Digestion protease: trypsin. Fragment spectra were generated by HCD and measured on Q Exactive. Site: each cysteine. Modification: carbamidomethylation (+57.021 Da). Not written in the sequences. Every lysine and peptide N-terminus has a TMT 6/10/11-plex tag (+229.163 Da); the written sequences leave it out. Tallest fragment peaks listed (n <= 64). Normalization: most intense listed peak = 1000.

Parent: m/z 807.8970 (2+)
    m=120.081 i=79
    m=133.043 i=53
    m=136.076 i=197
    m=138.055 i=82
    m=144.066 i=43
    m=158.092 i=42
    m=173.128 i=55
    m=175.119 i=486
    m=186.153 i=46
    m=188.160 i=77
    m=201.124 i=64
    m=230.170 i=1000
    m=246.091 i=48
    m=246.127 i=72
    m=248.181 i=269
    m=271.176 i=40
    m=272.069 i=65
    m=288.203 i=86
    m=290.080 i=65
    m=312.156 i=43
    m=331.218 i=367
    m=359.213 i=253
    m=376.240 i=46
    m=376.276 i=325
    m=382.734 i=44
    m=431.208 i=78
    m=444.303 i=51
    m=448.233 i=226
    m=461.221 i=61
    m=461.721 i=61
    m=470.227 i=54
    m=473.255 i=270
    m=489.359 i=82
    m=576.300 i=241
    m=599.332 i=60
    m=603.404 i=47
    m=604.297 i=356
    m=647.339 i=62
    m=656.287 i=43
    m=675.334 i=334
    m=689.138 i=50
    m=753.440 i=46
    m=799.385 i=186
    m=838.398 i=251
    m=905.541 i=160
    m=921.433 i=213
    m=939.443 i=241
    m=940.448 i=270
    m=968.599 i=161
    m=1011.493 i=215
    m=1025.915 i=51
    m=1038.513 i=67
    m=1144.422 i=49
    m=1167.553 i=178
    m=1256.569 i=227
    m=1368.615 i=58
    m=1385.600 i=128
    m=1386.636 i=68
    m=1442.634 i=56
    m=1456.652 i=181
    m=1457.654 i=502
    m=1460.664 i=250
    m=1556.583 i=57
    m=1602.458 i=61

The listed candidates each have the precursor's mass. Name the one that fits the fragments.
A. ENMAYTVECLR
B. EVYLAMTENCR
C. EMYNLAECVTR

Best fit: A

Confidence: 99%
Peak labels: 133.043 = Imm-C(cam), 136.076 = Imm-Y, 158.092 = y1-NH3, 173.128 = internal TV-CO, 175.119 = y1, 201.124 = internal TV, 230.170 = whole tag, 246.091 = internal NM, 271.176 = y2-NH3, 272.069 = internal EC-H2O, 288.203 = y2, 290.080 = internal EC, 331.218 = a1, 359.213 = b1, 431.208 = y3-NH3, 448.233 = y3, 461.721 = y7-H2O++, 473.255 = b2, 576.300 = a3, 604.297 = b3, 647.339 = a4, 675.334 = b4, 799.385 = prec-NH3++, 838.398 = b5, 921.433 = b6-H2O, 939.443 = b6, 940.448 = y7, 1011.493 = y8, 1038.513 = b7, 1167.553 = b8, 1256.569 = y10